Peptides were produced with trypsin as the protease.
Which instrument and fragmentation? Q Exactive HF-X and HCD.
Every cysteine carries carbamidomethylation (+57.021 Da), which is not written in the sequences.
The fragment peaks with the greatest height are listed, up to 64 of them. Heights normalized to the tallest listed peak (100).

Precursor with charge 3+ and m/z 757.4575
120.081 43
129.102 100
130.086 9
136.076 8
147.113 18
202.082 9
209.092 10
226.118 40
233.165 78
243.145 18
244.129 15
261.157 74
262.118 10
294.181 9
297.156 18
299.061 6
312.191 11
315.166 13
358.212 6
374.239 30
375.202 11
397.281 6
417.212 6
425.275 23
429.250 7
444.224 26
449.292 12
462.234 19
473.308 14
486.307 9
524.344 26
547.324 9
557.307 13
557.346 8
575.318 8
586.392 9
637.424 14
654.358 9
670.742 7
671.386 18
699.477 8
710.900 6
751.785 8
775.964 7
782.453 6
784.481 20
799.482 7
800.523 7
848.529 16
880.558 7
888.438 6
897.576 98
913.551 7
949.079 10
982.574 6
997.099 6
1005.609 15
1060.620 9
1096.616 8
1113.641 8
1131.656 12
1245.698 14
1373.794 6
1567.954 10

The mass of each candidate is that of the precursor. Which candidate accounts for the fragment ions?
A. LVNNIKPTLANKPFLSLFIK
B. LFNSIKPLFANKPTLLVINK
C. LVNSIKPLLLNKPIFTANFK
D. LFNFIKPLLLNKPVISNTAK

Answer: B
Matching b and y ions: 2 for A, 21 for B, 2 for C and 4 for D.

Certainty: 0.99
Interpreted peaks:
147.113,y1+
374.239,y3+
473.308,y4+
586.392,y5+
699.477,y6+
800.523,y7+
897.576,y8+
449.292,y8++
1567.954,y14+
784.481,y14++
848.529,y15++
670.742,y18+++
261.157,b2+
375.202,b3+
462.234,b4+
575.318,b5+
913.551,b8+
1060.620,b9+
1131.656,b10+
1245.698,b11+
1373.794,b12+
1005.609,b18++
129.102,y1-H2O+
130.086,y1-NH3+
243.145,y2-H2O+
244.129,y2-NH3+
880.558,y8-NH3+
775.964,y14-NH3++
444.224,b4-H2O+
557.307,b5-H2O+
782.453,b7-H2O+
1113.641,b10-H2O+
997.099,b18-NH3++
233.165,a2+
547.324,a5+
751.785,precursor-NH3+++
202.082,int. NS
262.118,int. FN
294.181,int. PTL-H2O
297.156,int. NSI-H2O
312.191,int. PTL
315.166,int. NSI
358.212,int. PLF
425.275,int. PTLL
429.250,int. PLFA
486.307,int. KPLF
524.344,int. PTLLV
637.424,int. PTLLVI
671.386,int. PLFANK
120.081,immonium F